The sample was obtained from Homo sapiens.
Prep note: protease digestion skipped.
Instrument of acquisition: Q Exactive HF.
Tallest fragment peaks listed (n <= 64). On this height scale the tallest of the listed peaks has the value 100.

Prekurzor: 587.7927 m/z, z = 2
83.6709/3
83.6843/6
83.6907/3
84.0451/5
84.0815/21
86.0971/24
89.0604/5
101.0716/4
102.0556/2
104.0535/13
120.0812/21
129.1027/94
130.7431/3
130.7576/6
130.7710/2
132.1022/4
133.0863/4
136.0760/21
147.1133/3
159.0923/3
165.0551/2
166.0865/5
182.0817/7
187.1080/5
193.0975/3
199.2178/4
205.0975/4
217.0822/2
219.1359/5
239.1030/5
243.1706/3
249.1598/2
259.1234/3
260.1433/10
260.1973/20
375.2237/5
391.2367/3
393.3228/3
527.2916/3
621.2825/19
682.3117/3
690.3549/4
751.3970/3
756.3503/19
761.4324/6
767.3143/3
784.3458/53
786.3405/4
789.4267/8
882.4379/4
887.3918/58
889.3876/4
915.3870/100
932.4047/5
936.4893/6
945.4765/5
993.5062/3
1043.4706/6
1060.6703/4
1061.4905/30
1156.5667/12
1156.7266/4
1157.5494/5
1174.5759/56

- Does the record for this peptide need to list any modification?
  No reportable modification.

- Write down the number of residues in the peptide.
  The peptide has 9 residues.

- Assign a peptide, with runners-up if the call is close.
  REMFGYMKL
Assignment confidence: near certain

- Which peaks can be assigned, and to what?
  [(915.3870, "b7"), (887.3918, "a7"), (1174.5759, "prec"), (784.3458, "b6"), (86.0971, "imm L/I"), (120.0812, "imm F"), (136.0760, "imm Y"), (84.0815, "imm K-NH3"), (260.1973, "y2"), (756.3503, "a6"), (621.2825, "b5"), (104.0535, "imm M"), (84.0451, "imm E-H2O"), (132.1022, "y1"), (391.2367, "y3"), (243.1706, "y2-NH3"), (767.3143, "b6-NH3"), (102.0556, "imm E")]

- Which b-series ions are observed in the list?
  b5, b6 and b7.

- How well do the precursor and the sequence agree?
  Against the calculated m/z of 587.7910, the error is +2.9 ppm.